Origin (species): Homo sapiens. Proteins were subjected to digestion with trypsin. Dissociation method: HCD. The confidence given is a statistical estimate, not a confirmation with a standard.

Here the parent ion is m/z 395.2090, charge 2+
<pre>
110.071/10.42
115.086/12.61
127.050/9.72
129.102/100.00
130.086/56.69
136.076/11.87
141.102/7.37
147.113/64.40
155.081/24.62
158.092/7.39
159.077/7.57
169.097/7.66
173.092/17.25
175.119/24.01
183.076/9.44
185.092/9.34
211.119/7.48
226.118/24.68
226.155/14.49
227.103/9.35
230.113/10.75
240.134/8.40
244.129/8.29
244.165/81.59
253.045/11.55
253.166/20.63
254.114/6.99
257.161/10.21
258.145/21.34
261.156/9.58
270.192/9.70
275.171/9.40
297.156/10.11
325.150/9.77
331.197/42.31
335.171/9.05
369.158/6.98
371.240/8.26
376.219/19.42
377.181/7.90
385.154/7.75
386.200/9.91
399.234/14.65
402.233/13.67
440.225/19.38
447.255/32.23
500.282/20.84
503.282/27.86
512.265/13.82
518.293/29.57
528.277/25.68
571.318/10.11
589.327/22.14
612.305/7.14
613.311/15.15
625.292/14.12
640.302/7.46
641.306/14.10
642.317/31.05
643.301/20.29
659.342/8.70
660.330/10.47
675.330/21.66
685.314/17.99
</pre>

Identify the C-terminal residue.
Lysine, i.e. K.

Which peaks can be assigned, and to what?
129.102 (y1-H2O+); 130.086 (y1-NH3+); 147.113 (y1+); 173.092 (a2+); 183.076 (b2-H2O+); 244.129 (a3+); 254.114 (b3-H2O+); 257.161 (y2-H2O+); 258.145 (y2-NH3+); 275.171 (y2+); 325.150 (b4-H2O+); 376.219 (y3+); 386.200 (p-H2O++); 447.255 (y4+); 500.282 (y5-H2O+); 518.293 (y5+); 571.318 (y6-H2O+); 589.327 (y6+); 625.292 (b7-H2O+); 643.301 (b7+)

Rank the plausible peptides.
EAAAATQK
ID confidence: very strong